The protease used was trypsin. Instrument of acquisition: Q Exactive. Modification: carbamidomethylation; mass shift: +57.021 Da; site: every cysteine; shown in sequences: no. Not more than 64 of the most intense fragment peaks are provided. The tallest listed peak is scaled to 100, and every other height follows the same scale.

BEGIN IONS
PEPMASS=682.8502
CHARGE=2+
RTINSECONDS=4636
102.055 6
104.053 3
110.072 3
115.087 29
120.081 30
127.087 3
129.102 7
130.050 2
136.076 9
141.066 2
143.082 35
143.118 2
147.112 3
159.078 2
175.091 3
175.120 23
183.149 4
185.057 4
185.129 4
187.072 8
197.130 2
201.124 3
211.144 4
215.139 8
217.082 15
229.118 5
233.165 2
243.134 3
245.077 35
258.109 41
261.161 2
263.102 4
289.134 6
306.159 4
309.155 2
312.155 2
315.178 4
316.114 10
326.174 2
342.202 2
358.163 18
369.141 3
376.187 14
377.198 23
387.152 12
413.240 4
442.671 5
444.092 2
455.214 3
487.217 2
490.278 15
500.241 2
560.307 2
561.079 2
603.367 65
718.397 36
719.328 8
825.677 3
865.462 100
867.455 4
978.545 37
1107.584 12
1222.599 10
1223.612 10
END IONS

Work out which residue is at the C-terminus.
Arginine, i.e. R.

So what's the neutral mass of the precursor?
1363.686 Da, i.e. (m/z − 1.00728) × 2.

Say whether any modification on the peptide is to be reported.
No modification to report.

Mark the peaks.
* 102.055 = imm. E
* 104.053 = imm. M
* 115.087 = a2
* 120.081 = imm. F
* 143.082 = b2
* 159.078 = int AD-CO
* 175.120 = y1
* 185.129 = int LA
* 187.072 = int AD
* 201.124 = int DL-CO
* 215.139 = int EL-CO
* 217.082 = int DE-CO
* 229.118 = int DL
* 233.165 = int LF-CO
* 243.134 = int EL
* 245.077 = int DE
* 258.109 = b3
* 261.161 = int LF
* 263.102 = int FD
* 289.134 = y2-NH3
* 306.159 = y2
* 316.114 = int ADE
* 342.202 = int DLL
* 358.163 = int DEL
* 369.141 = b4-H2O
* 376.187 = int LFD
* 377.198 = y3
* 387.152 = b4
* 413.240 = int DLLA
* 490.278 = y4
* 500.241 = b5
* 603.367 = y5
* 718.397 = y6
* 865.462 = y7
* 978.545 = y8
* 1107.584 = y9

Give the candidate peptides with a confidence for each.
AADELFDLLAMR, 99%

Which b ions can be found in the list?
b2, b3, b4 and b5.

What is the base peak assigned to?
m/z 865.462 is assigned as y7, that is, the last 7 residues (FDLLAMR), charge 1+.

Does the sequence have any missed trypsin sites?
Missed cleavages: none.